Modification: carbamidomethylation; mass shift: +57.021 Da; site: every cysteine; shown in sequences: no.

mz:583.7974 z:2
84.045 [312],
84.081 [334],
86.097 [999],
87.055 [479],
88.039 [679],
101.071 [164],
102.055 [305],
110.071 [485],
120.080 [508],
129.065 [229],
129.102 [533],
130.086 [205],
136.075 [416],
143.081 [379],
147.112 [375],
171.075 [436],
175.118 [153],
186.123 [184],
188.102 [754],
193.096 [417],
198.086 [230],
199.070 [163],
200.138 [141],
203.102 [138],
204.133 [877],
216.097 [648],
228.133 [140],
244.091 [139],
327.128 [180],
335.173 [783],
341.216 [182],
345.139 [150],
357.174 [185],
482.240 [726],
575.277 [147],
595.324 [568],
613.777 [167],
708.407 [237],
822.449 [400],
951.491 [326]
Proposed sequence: NTENILFMGK
Confidence: confident
PTMs: none
Precursor error: +0.1 ppm
Matched intensity: 75%
Bonds covered: 8 of 9
From protein: Thyroxine-binding globulin (LOC115581111, A0A671VZP5)
Protein's organism: Sparus aurata
Measured neutral mass: 1165.580 Da
Residues whose order the peaks leave open: N1-T2
Annotated peaks: 147.112 = y1, 204.133 = y2, 335.173 = y3, 482.240 = y4, 595.324 = y5, 708.407 = y6, 822.449 = y7, 951.491 = y8, 216.097 = b2, 345.139 = b3, 129.102 = y1-H2O, 130.086 = y1-NH3, 186.123 = y2-H2O, 198.086 = b2-H2O, 199.070 = b2-NH3, 327.128 = b3-H2O, 87.055 = a1, 188.102 = a2, 575.277 = p-NH3(2+), 200.138 = int NI-CO, 228.133 = int NI, 244.091 = int EN, 341.216 = int NIL, 357.174 = int ENI, 84.045 = immonium E-H2O, 84.081 = immonium K-NH3, 86.097 = immonium L/I, 102.055 = immonium E, 120.080 = immonium F

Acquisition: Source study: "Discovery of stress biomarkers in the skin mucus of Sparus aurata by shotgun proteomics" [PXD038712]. The sample under study is from Sparus aurata. Experimental condition: material: skin mucus; treatment: hypoxia. The enzyme used for digestion was trypsin. The instrument used was Q Exactive.